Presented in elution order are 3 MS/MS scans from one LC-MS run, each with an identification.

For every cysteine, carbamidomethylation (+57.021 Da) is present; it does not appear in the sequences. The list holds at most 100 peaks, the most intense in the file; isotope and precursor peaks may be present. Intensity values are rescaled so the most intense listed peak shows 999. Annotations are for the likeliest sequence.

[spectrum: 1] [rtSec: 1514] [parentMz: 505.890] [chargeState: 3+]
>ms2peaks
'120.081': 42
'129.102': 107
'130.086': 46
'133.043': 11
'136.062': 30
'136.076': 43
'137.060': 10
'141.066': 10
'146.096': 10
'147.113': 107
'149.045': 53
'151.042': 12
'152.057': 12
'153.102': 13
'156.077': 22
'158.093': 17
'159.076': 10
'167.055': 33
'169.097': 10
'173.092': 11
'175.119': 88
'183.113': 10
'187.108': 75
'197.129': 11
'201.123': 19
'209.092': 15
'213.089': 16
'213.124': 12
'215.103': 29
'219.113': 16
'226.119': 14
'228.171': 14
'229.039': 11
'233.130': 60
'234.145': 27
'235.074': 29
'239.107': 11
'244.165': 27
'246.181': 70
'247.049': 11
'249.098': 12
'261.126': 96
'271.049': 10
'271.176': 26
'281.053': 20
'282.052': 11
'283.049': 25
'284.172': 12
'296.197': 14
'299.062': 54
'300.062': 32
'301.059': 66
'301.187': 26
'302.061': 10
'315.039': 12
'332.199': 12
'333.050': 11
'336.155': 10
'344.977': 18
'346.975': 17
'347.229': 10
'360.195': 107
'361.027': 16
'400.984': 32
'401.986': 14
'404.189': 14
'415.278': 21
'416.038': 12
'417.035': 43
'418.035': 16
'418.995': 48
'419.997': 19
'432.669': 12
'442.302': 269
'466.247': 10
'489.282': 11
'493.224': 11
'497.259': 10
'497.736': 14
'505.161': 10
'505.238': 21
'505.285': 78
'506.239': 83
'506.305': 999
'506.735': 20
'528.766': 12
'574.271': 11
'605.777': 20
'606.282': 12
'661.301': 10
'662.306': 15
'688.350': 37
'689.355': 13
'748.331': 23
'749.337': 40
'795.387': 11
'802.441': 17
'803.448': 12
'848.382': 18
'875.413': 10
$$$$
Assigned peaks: 129.102 is y1-H2O, 130.086 is y1-NH3, 133.043 is imm. C(cam), 147.113 is y1, 234.145 is y2, 235.074 is b2, 347.229 is y3, 404.189 is y10+++, 493.224 is y8++, 574.271 is y5-NH3, 605.777 is y10++, 606.282 is y10++ iso1, 688.350 is y6, 689.355 is y6 iso1, 848.382 is y7
Proposed peptide: M(+15.99)SAPQHCPEDISK
Estimated probability: 90%

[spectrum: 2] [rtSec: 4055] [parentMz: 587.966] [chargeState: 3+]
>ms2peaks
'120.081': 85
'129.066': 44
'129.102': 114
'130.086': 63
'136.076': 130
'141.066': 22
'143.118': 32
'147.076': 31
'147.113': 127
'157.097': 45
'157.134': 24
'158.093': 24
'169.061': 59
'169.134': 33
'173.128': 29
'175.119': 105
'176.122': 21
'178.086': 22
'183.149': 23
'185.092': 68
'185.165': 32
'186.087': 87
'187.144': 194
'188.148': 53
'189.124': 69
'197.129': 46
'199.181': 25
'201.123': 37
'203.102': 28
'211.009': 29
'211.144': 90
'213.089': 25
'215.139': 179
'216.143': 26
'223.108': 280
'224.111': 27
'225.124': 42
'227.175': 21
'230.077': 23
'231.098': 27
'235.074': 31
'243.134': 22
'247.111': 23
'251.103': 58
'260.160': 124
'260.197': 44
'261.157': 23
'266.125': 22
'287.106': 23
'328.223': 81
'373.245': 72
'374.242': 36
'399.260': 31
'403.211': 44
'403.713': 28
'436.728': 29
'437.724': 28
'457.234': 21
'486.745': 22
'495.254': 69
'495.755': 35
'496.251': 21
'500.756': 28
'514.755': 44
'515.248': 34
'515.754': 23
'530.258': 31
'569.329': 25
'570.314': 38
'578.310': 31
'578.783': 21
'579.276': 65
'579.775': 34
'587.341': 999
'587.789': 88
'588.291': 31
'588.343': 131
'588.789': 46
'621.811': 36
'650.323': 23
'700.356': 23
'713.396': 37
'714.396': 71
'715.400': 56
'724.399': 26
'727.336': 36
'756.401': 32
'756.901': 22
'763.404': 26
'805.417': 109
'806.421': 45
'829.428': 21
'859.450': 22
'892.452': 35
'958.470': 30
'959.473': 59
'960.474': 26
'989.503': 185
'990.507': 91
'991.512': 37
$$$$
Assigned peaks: 129.102 is y1-H2O, 130.086 is y1-NH3, 136.076 is imm. Y, 147.113 is y1, 223.108 is a2, 224.111 is a2 iso1, 251.103 is b2, 260.197 is y2, 457.234 is b8++, 621.811 is y10++, 724.399 is y13-CH4SO++, 756.401 is y13++, 756.901 is y13++ iso1
Proposed peptide: SYIGVHQQIEAEM(+15.99)IK
Estimated probability: 99%

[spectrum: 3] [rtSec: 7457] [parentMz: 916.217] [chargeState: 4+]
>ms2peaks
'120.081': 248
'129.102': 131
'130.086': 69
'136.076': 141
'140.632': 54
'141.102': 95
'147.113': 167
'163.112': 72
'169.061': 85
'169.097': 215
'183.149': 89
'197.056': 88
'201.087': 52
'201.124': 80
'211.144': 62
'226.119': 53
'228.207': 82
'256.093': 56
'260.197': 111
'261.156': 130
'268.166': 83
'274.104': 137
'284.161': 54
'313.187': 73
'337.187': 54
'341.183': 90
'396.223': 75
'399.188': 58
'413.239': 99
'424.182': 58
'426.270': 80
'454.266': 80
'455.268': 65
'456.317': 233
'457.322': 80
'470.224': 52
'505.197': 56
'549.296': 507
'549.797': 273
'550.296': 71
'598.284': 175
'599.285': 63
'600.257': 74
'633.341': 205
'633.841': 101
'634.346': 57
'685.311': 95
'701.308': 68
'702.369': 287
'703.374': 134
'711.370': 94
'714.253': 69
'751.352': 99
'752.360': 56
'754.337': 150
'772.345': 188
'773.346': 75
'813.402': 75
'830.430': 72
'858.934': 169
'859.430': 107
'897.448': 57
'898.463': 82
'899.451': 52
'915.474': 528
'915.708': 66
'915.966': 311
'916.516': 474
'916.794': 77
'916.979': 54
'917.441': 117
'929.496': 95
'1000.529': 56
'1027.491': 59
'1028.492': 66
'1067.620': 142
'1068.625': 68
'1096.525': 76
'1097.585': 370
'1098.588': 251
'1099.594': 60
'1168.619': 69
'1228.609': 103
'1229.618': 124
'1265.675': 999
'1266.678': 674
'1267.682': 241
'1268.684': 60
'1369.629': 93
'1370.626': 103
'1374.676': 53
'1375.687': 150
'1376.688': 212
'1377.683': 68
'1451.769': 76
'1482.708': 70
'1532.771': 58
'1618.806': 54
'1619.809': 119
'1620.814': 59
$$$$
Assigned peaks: 129.102 is y1-H2O, 130.086 is y1-NH3, 141.102 is internal PA-CO, 147.113 is y1, 169.097 is internal PA, 201.087 is internal EA, 201.124 is internal IS, 226.119 is internal QP, 256.093 is b3-H2O, 260.197 is y2, 268.166 is internal VPA, 274.104 is b3, 284.161 is internal SVP, 313.187 is internal AQI, 337.187 is internal PAPA, 341.183 is internal ATAP, 396.223 is internal PAVQ, 399.188 is internal APTE, 424.182 is b5-H2O, 426.270 is internal AQII, 470.224 is internal PTEAA, 549.296 is y10++, 549.797 is y10++ iso1, 550.296 is y10++ iso2, 598.284 is internal PTEAAQ, 599.285 is internal PTEAAQ iso1, 600.257 is b7, 633.341 is y12++, 633.841 is y12++ iso1, 634.346 is y12++ iso2, 701.308 is b8, 702.369 is y6, 703.374 is y6 iso1, 754.337 is b9-H2O, 772.345 is b9, 773.346 is b9 iso1, 813.402 is y7-NH3, 830.430 is y7, 929.496 is y8, 1000.529 is y9, 1097.585 is y10, 1098.588 is y10 iso1, 1099.594 is y10 iso2, 1168.619 is y11, 1265.675 is y12, 1266.678 is y12 iso1, 1267.682 is y12 iso2, 1268.684 is y12 iso3, 1369.629 is b15, 1370.626 is b15 iso1, 1451.769 is y14, 1482.708 is b16
Proposed peptide: GDTPASATAPTEAAQIISAAGDTLSVPAPAVQPEESLK
Estimated probability: 99%

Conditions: Derived from Homo sapiens. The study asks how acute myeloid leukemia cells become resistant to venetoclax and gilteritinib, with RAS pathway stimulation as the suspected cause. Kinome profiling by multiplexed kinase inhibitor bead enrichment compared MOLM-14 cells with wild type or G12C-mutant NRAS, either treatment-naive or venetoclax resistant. Experimental condition: strain: MOLM-14; material: cells; genotype: NRAS G12C; extract: multiplexed kinase inhibitor bead enrichment. The peptides result from digestion with trypsin. Mass spectrometer Q Exactive HF, fragmentation HCD.